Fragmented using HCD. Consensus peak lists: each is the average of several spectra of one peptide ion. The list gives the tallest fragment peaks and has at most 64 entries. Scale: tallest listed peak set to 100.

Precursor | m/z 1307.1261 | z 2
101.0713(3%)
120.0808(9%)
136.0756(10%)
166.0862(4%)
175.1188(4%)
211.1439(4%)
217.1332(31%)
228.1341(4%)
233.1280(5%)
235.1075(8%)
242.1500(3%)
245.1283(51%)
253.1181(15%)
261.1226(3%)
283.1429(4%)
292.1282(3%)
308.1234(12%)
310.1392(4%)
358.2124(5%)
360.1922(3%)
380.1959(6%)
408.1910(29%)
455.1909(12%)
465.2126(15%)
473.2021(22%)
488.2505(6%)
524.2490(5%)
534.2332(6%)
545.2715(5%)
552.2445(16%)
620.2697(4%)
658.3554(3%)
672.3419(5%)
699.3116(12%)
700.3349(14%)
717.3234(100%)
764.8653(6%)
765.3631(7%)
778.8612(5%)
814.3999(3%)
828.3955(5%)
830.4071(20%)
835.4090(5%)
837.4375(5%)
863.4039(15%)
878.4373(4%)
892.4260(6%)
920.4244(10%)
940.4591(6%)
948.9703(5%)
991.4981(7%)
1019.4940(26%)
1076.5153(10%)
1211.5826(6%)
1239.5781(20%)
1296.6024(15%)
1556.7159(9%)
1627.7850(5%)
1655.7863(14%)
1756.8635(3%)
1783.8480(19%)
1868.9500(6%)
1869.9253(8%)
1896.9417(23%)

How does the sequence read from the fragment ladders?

Converting the precursor at m/z 1307.1261 (2+) to neutral mass gives 2612.238 Da.

Stepping through the y ions from the C-terminus, beginning from water plus a proton (19.018):
y1 166.0862: +147.0684 = F
y2 253.1181: +87.0319 = S
y3 310.1392: +57.0211 = G
y4 473.2021: +163.0629 = Y
y5 620.2697: +147.0676 = F
y6 717.3234: +97.0537 = P
y7 830.4071: +113.0837 = L/I
Delta mass, final y ion to intact peptide (MH+): 1782.84 = an unresolved gap

Starting from a proton (1.007), the b series reads from the N-terminus:
b(n) 292.1282: +291.1209 = a gap (could be Q + Y, in either order)
b(n) 700.3349: +408.2067 = an unresolved gap
b(n) 863.4039: +163.0690 = Y
b(n) 920.4244: +57.0205 = G
b(n) 1019.4940: +99.0696 = V
b(n) 1076.5153: +57.0213 = G
b(n) 1239.5781: +163.0628 = Y
b(n) 1296.6024: +57.0243 = G
b(n) 1556.7159: +260.1135 = a gap (could be L/I + M(+15.99), or P + Y, in either order)
b(n) 1655.7863: +99.0704 = V
b(n) 1783.8480: +128.0617 = Q
b(n) 1896.9417: +113.0937 = L/I

What the steps support is [291.1209][408.2067]YGVGYG[260.1135]VQLPFYGSF; they leave the rest open. L = Leu or Ile.

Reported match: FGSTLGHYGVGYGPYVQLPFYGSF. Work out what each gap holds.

The gap of 291.1209 is FGS, calculated 291.122.
The gap of 408.2067 is TLGH, calculated 408.212.
The gap of 260.1135 is PY, calculated 260.116.
Whole peptide: calculated 2612.238 Da, measured 2612.238.

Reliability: secure, 99%
Assigned peaks: 101.0713: imm. Q; 120.0808: imm. F; 136.0756: imm. Y; 166.0862: y_1; 211.1439: int LP; 217.1332: int PF-CO; 228.1341: int VQ; 233.1280: int PY-CO; 235.1075: y_2-H2O; 242.1500: int QL; 245.1283: int PF; 253.1181: y_2; 261.1226: int PY; 292.1282: b_3; 308.1234: int YGS; 310.1392: y_3; 358.2124: int LPF; 360.1922: int PYV; 408.1910: int PFY; 455.1909: y_4-H2O; 465.2126: int PFYG; 473.2021: y_4; 488.2505: b_5-H2O; 545.2715: b_6-H2O; 552.2445: int PFYGS; 620.2697: y_5; 672.3419: a_7; 699.3116: y_6-H2O; 700.3349: b_7; 717.3234: y_6; 778.8612: b_15++; 828.3955: b_16++; 830.4071: y_7; 835.4090: a_8; 863.4039: b_8; 892.4260: b_17++; 920.4244: b_9; 940.4591: y_8-H2O; 948.9703: b_18++; 991.4981: a_10; 1019.4940: b_10; 1076.5153: b_11; 1211.5826: a_12; 1239.5781: b_12; 1296.6024: b_13; 1556.7159: b_15; 1627.7850: a_16; 1655.7863: b_16; 1783.8480: b_17; 1868.9500: a_18; 1869.9253: a_18 isotope; 1896.9417: b_18